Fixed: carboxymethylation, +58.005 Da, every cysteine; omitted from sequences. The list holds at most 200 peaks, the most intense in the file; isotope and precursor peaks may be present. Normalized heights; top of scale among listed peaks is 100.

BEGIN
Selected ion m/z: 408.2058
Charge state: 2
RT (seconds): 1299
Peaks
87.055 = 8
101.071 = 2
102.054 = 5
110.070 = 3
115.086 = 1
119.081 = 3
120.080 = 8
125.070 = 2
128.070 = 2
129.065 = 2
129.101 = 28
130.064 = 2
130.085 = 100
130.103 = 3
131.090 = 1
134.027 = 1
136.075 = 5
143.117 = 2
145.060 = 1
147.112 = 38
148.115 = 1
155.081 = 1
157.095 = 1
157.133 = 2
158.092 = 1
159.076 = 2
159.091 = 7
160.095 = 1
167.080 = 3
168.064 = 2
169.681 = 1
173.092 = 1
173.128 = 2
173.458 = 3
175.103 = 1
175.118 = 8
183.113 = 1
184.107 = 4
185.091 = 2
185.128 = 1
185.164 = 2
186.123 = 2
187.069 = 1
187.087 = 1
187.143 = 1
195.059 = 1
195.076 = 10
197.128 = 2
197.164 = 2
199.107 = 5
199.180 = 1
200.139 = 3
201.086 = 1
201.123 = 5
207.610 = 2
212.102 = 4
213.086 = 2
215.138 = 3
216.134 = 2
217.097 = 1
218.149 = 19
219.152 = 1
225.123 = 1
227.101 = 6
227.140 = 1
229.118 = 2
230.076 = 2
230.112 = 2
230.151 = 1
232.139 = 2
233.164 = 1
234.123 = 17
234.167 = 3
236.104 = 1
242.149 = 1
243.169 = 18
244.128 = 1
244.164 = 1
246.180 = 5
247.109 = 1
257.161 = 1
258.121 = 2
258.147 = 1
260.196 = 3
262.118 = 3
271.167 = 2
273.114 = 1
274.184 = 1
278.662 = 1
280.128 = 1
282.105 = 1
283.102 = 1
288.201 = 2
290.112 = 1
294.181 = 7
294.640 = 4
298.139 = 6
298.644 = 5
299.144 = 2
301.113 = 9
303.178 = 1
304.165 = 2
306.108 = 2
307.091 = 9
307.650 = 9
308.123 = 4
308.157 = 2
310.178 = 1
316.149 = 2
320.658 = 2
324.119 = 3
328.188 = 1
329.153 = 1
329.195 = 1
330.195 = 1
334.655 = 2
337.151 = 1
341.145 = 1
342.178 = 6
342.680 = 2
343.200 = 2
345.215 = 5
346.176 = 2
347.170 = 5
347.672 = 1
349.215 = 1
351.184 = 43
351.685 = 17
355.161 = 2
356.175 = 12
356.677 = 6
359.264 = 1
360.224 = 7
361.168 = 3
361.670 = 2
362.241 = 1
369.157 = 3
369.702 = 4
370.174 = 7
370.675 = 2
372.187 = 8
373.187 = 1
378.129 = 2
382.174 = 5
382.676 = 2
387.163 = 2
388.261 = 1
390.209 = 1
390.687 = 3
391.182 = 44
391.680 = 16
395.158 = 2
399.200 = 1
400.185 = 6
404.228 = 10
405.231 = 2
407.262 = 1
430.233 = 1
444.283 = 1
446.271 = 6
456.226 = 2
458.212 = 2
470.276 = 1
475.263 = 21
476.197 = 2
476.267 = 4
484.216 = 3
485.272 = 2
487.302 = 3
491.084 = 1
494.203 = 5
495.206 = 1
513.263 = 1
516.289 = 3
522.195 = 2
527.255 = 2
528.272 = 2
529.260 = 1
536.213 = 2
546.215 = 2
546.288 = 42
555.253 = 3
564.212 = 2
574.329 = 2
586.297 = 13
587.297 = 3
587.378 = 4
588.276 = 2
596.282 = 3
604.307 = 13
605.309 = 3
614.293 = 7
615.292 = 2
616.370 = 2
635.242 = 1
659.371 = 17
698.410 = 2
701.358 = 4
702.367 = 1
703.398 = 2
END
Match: NPEAWAK, 0.99
PTMs: none | Molecular formula: C37H54N10O11 | Calculated monoisotopic mass: 814.3974 Da | Share of listed intensity explained: 45% | Bond coverage: 6 of 6 | Observed mass: 814.397 Da | Order taken from the database: none
Interpreted peaks:
- 87.055: a1
- 102.054: imm(E)
- 129.101: y1-H2O
- 130.085: y1-NH3
- 130.103: y1-H2O M+1
- 131.090: y1-NH3 M+1
- 147.112: y1
- 148.115: y1 M+1
- 159.091: imm(W)
- 160.095: imm(W) M+1
- 173.092: int. EA-CO
- 184.107: a2
- 195.076: b2-NH3
- 199.107: int. PE-CO
- 200.139: y2-H2O
- 201.086: int. EA
- 201.123: y2-NH3
- 212.102: b2
- 218.149: y2
- 219.152: y2 M+1
- 227.101: int. PE
- 258.121: int. AW
- 280.128: int. PEA-H2O
- 298.139: int. PEA
- 299.144: int. PEA M+1
- 324.119: b3-NH3
- 341.145: b3
- 342.178: y6-H2O²⁺
- 342.680: y6-H2O²⁺ M+1
- 351.184: y6²⁺
- 351.685: y6²⁺ M+1
- 369.157: int. EAW-H2O
- 387.163: int. EAW
- 395.158: b4-NH3
- 399.200: p-H2O²⁺
- 404.228: y3
- 405.231: y3 M+1
- 475.263: y4
- 476.267: y4 M+1
- 484.216: int. PEAW
- 555.253: int. PEAWA
- 586.297: y5-H2O
- 587.297: y5-H2O M+1
- 604.307: y5
- 605.309: y5 M+1
- 701.358: y6
- 702.367: y6 M+1

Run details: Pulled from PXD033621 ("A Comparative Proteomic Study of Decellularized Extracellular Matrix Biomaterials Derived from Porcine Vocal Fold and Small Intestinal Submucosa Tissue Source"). In terms of species, the sample is from Sus scrofa. The study compares the proteomes of decellularized extracellular matrix (dECM) biomaterials from two porcine tissue sources. Native vocal fold tissue, vocal fold dECM, and a commercial small intestinal submucosa dECM were each analysed in six runs. Sample details: material: vocal fold; treatment: native (not decellularized). enzyme=trypsin. Spectrometer: Orbitrap Fusion.